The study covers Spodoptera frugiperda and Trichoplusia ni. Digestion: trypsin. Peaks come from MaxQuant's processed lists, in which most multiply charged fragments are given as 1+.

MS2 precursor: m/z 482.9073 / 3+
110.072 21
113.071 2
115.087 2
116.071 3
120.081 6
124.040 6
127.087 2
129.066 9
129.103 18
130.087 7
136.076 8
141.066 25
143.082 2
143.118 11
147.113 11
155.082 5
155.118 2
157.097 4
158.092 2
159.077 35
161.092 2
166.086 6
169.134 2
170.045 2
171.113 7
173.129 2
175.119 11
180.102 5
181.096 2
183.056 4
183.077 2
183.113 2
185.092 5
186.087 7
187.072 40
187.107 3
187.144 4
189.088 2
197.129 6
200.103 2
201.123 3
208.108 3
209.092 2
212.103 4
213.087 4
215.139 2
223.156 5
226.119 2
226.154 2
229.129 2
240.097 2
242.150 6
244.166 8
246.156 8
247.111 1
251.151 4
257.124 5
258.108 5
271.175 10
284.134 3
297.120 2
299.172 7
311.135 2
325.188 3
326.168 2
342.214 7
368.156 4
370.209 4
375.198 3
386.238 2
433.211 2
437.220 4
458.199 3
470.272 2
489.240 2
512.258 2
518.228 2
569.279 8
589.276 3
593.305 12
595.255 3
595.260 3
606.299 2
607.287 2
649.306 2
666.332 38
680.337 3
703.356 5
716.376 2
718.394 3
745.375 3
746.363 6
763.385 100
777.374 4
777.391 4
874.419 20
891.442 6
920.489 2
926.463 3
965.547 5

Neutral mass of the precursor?
1445.700 Da, from (m/z − 1.00728) × 3.

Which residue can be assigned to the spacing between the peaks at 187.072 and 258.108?
Observed 71.036, residue mass 71.037, matched to alanine (A).

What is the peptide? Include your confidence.
GEAGAGLQPPGHEAR
Estimated probability: 0.99
Not ruled out: none

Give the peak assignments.
763.385 (y7+), 187.072 (b2+), 666.332 (y6+), 159.077 (a2+), 110.072 (Imm-H), 874.419 (y8-NH3+), 175.119 (y1+), 143.118 (int(GL-CO)), 129.066 (int(AG)), 246.156 (y2+), 569.279 (y5+), 299.172 (int(GLQ)), 171.113 (int(GL)), 186.087 (int(GAG)), 891.442 (y8+), 746.363 (y7-NH3+), 242.150 (int(LQ)), 257.124 (int(AGAG)), 258.108 (b3+), 155.082 (int(PG)), 437.220 (y8-H2O++), 370.209 (int(AGLQ)), 368.156 (b5-H2O+), 745.375 (y7-H2O+), 589.276 (int(PPGHEA)), 375.198 (y3+), 200.103 (int(AGA)), 512.258 (y4+), 297.120 (b4-H2O+), 158.092 (y1-NH3+), 240.097 (b3-H2O+), 226.119 (int(QP)), 229.129 (y2-NH3+), 649.306 (y6-NH3+), 127.087 (int(PG-CO))

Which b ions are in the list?
b2 and b3.

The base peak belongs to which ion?
The peak at m/z 763.385 is the ion y7+, which here means the last 7 residues (PPGHEAR), charge 1+.